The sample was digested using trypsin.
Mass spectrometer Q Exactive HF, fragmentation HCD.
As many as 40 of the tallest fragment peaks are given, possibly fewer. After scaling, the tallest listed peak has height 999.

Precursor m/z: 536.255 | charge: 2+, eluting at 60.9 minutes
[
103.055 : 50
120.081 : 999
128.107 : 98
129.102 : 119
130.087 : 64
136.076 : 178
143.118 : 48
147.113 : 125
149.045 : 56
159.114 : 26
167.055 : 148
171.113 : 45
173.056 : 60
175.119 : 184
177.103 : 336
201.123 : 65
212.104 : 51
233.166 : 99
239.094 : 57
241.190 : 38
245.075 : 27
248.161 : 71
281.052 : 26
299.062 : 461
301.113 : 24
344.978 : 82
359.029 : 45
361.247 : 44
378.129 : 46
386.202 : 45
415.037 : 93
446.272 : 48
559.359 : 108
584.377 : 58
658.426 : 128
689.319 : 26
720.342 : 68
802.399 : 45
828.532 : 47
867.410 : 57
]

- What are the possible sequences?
  1. GFFDDELTK (0.99)

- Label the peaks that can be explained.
  immonium F at 120.081 | y1-H2O at 129.102 | y1-NH3 at 130.087 | y1 at 147.113 | a2 at 177.103 | DE internal at 245.075 | y2 at 248.161 | y3 at 361.247 | FDD internal at 378.129 | y6 at 720.342 | y7 at 867.410

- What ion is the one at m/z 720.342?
  What appears at m/z 720.342 is y6, namely the last 6 residues (DDELTK), charge 1+.